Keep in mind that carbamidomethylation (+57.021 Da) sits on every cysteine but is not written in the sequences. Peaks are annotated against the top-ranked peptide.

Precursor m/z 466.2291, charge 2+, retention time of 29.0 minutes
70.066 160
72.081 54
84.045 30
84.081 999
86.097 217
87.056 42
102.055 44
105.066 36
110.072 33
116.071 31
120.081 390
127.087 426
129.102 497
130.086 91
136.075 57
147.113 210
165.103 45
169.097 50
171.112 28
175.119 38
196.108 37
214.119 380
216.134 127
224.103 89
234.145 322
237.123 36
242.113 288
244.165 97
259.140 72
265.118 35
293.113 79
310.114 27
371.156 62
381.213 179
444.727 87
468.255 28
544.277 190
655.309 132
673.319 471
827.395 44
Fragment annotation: {"y1": 147.11, "y2": 234.15, "y3": 381.21, "y4": 544.28, "y5": 673.32, "b2": 259.14, "y1-H2O": 129.10, "y1-NH3": 130.09, "y2-H2O": 216.13, "y5-H2O": 655.31, "y6-NH3": 827.40, "b2-NH3": 242.11, "b3-NH3": 371.16, "EY-CO internal": 265.12, "EY internal": 293.11, "imm(E-H2O)": 84.05, "imm(K-NH3)": 84.08, "imm(E)": 102.06, "imm(F)": 120.08, "imm(Y)": 136.08}
ID: SK[+43.0058]EYFSK
Posterior probability: 0.90
Not ruled out: none in contention
Modified residues: carbamylation on K2
Share of listed intensity explained: 69%
Order taken from the database: S1-K2

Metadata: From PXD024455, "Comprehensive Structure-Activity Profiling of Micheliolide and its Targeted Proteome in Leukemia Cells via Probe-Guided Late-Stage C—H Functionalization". Species sampled: Homo sapiens. Sample conditions: strain: M9-ENL1; material: cell lysate; extract: neutravidin pull-down with biotinylated micheliolide probe. Proteins were digested with trypsin. The peptide ions were fragmented by HCD; the mass spectrometer was Q Exactive Plus.